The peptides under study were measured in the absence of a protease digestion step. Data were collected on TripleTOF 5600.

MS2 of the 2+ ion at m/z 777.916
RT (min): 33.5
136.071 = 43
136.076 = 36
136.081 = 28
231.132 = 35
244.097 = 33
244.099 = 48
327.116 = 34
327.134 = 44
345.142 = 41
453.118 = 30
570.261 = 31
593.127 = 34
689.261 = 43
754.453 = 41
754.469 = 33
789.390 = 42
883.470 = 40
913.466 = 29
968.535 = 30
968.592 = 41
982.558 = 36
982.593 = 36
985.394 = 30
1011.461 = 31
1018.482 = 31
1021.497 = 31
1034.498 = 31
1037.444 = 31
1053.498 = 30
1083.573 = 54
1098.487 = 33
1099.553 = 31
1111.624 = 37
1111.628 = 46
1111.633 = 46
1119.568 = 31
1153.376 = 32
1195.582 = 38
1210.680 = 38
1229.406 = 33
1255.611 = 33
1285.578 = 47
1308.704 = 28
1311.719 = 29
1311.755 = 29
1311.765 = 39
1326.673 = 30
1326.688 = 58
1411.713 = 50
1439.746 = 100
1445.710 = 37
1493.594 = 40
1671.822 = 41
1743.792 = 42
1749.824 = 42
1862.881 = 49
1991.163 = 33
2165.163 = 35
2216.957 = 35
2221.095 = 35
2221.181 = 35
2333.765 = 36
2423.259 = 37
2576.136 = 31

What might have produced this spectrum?
NETVEDIAARLNIP
P(correct): 99%

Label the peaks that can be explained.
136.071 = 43 [n/a]
136.076 = 36 [n/a]
136.081 = 28 [n/a]
231.132 = 35 [n/a]
244.097 = 33 [b2]
244.099 = 48 [n/a]
327.116 = 34 [n/a]
327.134 = 44 [b3-H2O]
345.142 = 41 [b3]
453.118 = 30 [n/a]
570.261 = 31 [n/a]
593.127 = 34 [n/a]
689.261 = 43 [n/a]
754.453 = 41 [y7]
754.469 = 33 [n/a]
789.390 = 42 [n/a]
883.470 = 40 [n/a]
913.466 = 29 [n/a]
968.535 = 30 [n/a]
968.592 = 41 [n/a]
982.558 = 36 [y9]
982.593 = 36 [n/a]
985.394 = 30 [n/a]
1011.461 = 31 [n/a]
1018.482 = 31 [n/a]
1021.497 = 31 [n/a]
1034.498 = 31 [n/a]
1037.444 = 31 [n/a]
1053.498 = 30 [n/a]
1083.573 = 54 [n/a]
1098.487 = 33 [n/a]
1099.553 = 31 [b10]
1111.624 = 37 [y10]
1111.628 = 46 [n/a]
1111.633 = 46 [n/a]
1119.568 = 31 [n/a]
1153.376 = 32 [n/a]
1195.582 = 38 [b11-NH3]
1210.680 = 38 [y11]
1229.406 = 33 [n/a]
1255.611 = 33 [n/a]
1285.578 = 47 [n/a]
1308.704 = 28 [b12-H2O]
1311.719 = 29 [y12]
1311.755 = 29 [n/a]
1311.765 = 39 [n/a]
1326.673 = 30 [b12]
1326.688 = 58 [n/a]
1411.713 = 50 [n/a]
1439.746 = 100 [b13]
1445.710 = 37 [n/a]
1493.594 = 40 [n/a]
1671.822 = 41 [n/a]
1743.792 = 42 [n/a]
1749.824 = 42 [n/a]
1862.881 = 49 [n/a]
1991.163 = 33 [n/a]
2165.163 = 35 [n/a]
2216.957 = 35 [n/a]
2221.095 = 35 [n/a]
2221.181 = 35 [n/a]
2333.765 = 36 [n/a]
2423.259 = 37 [n/a]
2576.136 = 31 [n/a]

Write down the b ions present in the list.
b2, b3, b10, b12 and b13.